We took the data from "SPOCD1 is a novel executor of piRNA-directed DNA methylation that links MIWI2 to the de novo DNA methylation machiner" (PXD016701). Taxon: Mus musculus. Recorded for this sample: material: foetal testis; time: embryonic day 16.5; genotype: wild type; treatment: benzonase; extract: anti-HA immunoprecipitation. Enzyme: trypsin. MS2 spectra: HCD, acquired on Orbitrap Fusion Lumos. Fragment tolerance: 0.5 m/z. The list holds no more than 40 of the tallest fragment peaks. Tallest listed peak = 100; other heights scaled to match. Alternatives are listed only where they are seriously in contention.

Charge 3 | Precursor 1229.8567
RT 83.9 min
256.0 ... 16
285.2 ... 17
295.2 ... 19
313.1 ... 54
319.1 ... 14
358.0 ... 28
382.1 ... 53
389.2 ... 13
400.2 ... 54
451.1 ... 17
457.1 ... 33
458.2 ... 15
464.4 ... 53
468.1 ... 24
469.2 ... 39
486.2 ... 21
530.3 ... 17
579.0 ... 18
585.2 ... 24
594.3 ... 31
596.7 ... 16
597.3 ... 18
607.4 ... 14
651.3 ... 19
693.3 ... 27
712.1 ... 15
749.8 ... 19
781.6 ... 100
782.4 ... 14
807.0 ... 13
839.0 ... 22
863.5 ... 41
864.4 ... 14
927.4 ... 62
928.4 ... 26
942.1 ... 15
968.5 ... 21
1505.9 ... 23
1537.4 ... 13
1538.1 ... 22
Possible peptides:
- [-17.0265]-QGSGSSQPMEVQEGYGFGSDDPYSSAEPHVSGM[+15.9949]KR - 0.90
Mods: cyclisation to pyroglutamate on the N-terminus and oxidation on M33
Elemental formula: C154H227N43O59S2
Mass error: -1.2 ppm
Cleavages seen: 12 of 34
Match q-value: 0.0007
From protein: Transcription intermediary factor 1-beta (Trim28, Q62318)
Position in protein: 436-470
Protein's organism: Mus musculus
Residues whose order the peaks leave open: Q1-S3, S6-Q7, M9-F17, G18-D20, P22-Y23, S24-E27, P28-H29, S31-R35
Annotation:
- 781.6: y14 2+
- 927.4: y8
- 400.2: b5
- 313.1: b4
- 464.4: y8 2+
- 382.1: b5-H2O
- 469.2: b6-H2O
- 594.3: y5
- 693.3: y6
- 928.4: y8 M+1
- 839.0: y15 2+
- 968.5: y18 2+
- 651.3: y12 2+
- 285.2: y2-H2O
- 256.0: b3
- 712.1: b8
- 1537.4: y28 2+